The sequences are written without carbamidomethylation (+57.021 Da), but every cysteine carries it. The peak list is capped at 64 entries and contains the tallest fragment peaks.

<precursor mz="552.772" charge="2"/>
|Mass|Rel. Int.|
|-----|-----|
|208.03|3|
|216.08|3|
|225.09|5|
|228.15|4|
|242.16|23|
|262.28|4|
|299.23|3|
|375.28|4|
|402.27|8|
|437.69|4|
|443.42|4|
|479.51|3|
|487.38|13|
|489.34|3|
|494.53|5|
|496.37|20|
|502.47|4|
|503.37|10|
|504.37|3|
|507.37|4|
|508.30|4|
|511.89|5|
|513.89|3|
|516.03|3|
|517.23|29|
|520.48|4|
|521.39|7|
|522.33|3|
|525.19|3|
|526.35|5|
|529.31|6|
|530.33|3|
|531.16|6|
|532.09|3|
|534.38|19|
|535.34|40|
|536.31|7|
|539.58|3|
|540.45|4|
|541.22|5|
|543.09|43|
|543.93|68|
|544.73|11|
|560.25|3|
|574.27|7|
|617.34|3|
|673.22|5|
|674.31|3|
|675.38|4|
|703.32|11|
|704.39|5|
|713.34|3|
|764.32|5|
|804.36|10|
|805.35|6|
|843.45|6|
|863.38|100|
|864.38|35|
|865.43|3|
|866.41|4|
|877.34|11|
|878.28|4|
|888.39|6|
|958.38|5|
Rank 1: IQCEAQLDK (99%)
Modified residues: only the fixed ones | Share of listed intensity explained: 50% | Bond coverage: 8 of 8 | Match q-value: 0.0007 | Precursor neutral mass: 1103.529 Da | Order not fixed by the main ion series: none
Explained peaks: 225.09 -> b2-17; 242.16 -> b2; 375.28 -> y3; 402.27 -> b3; 487.38 -> y8-18^2; 496.37 -> y8^2; 503.37 -> y4; 504.37 -> y4 13C; 531.16 -> b4; 532.09 -> b4 13C; 543.93 -> prec-18^2; 703.32 -> y6; 704.39 -> y6 13C; 713.34 -> b6-17; 843.45 -> b7; 863.38 -> y7; 864.38 -> y7 13C; 958.38 -> b8

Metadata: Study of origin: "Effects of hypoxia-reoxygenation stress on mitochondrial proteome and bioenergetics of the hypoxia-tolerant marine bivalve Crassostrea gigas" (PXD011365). The biological material was derived from Magallana gigas. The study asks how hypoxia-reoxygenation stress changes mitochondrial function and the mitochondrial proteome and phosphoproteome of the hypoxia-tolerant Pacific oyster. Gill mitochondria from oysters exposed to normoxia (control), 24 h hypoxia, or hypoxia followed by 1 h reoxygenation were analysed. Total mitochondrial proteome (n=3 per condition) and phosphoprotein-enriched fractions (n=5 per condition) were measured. Sample conditions: material: gill mitochondria; extract: phosphoprotein-enriched mitochondrial proteins. The protease here was trypsin. These are CID spectra. MS2 resolution: low (0.5 m/z tolerance).